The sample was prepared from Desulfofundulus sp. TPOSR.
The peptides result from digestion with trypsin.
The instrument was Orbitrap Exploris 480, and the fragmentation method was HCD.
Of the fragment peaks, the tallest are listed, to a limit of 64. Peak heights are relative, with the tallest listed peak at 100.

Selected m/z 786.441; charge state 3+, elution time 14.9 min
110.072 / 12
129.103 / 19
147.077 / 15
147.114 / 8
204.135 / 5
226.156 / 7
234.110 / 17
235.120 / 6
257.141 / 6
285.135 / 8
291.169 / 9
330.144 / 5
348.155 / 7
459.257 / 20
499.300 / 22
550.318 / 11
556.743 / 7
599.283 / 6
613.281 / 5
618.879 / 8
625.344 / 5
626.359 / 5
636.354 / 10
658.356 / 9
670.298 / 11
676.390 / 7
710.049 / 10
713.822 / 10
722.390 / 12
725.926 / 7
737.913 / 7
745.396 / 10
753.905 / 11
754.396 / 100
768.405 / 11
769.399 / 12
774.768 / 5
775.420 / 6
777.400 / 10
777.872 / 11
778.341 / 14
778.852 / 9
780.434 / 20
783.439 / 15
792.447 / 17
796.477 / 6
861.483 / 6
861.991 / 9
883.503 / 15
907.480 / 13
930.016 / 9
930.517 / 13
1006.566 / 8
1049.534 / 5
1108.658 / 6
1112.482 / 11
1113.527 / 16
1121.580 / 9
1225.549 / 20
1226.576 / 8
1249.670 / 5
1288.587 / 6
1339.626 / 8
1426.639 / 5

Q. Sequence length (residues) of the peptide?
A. Length: 21 residues.

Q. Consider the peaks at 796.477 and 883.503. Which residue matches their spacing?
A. The distance between the peaks is 87.026, which fits the residue mass of serine (S), 87.032.

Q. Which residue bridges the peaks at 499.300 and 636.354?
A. Spacing 137.054 -> histidine (H), residue mass 137.059.

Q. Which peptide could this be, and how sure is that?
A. QRVLEAVSPKKDVDGVHPINR
ID confidence: 0.99
Competing matches: none found

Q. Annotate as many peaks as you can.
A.
ion	m/z
y4	499.30
y5	636.35
y7	792.45
y8	907.48
y10	1121.58
y11	1249.67
y11++	625.34
y13++	737.91
b5	626.36
b7	796.48
b8	883.50
b10	1108.66
b11++	618.88
b12++	676.39
b13++	725.93
b14++	783.44
b16++	861.48
b17++	930.02
y7-NH3	775.42
prec-H2O+++	780.43
immonium H	110.07
b16++ iso1	861.99
b17++ iso1	930.52

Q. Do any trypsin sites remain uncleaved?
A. 3 missed: after R2, K10 and K11.

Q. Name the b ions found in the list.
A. b5, b7, b8, b10, b11, b12, b13, b14, b16 and b17.